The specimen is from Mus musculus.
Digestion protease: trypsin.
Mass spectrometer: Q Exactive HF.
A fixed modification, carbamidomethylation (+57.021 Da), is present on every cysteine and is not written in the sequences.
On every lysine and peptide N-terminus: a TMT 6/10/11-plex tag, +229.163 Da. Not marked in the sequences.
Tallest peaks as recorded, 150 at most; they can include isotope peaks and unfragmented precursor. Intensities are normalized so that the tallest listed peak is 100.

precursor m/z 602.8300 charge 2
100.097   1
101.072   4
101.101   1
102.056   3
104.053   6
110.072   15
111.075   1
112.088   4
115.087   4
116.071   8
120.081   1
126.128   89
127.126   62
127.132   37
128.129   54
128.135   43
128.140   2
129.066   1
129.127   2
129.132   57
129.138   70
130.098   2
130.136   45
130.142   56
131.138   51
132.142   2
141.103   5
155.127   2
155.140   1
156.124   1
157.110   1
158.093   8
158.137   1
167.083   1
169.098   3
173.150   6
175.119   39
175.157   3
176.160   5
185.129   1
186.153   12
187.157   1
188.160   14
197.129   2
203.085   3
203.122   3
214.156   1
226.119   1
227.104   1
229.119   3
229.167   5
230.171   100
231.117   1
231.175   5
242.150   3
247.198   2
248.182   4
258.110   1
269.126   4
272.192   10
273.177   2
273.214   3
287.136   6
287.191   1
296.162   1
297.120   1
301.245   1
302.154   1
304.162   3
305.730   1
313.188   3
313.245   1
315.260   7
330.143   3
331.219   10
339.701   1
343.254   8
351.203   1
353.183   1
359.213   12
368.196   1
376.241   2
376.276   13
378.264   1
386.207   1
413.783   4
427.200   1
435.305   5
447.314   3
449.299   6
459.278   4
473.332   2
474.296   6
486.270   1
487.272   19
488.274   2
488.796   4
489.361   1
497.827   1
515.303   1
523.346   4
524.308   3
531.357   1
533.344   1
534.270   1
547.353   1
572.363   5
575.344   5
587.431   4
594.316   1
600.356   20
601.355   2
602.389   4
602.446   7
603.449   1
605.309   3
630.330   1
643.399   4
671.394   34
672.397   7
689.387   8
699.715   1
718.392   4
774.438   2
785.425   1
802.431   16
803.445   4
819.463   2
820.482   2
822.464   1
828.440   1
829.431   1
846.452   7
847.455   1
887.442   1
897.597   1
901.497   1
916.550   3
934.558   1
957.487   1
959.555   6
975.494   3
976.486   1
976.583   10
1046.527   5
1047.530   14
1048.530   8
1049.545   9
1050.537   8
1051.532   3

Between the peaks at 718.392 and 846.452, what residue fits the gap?
Between the peaks lies a gap of 128.060, matching glutamine (Q), for which the residue mass is 128.059.

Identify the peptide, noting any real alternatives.
EQLAMVER
Conf.: 90%
Alternatives: nothing close

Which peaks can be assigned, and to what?
175.119: y1; 304.162: y2; 534.270: y4; 605.309: y5; 718.392: y6; 846.452: y7; 359.213: b1; 487.272: b2; 600.356: b3; 671.394: b4; 802.431: b5; 901.497: b6; 157.110: y1-H2O; 158.093: y1-NH3; 287.136: y2-NH3; 386.207: y3-NH3; 828.440: y7-H2O; 829.431: y7-NH3; 331.219: a1; 459.278: a2; 572.363: a3; 643.399: a4; 774.438: a5; 594.316: parent-NH3++; 302.154: AMV internal; 313.188: QLA internal; 101.072: Q immonium; 102.056: E immonium; 104.053: M immonium; 112.088: R-NH3 immonium; 230.171: tag ion; 126.128: tag reporter; 127.126: tag reporter; 127.132: tag reporter; 128.129: tag reporter; 128.135: tag reporter; 128.140: tag reporter; 129.127: tag reporter; 129.132: tag reporter; 129.138: tag reporter; 130.136: tag reporter; 130.142: tag reporter; 131.138: tag reporter; 132.142: tag reporter 13C; 231.175: tag ion 13C; 488.274: b2 13C; 601.355: b3 13C; 672.397: b4 13C; 847.455: y7 13C

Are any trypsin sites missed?
No, none.

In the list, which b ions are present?
b1, b2, b3, b4, b5 and b6.

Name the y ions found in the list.
y1, y2, y4, y5, y6 and y7.

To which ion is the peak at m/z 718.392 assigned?
The peak at m/z 718.392 is y6: the last 6 residues (LAMVER), charge 1+.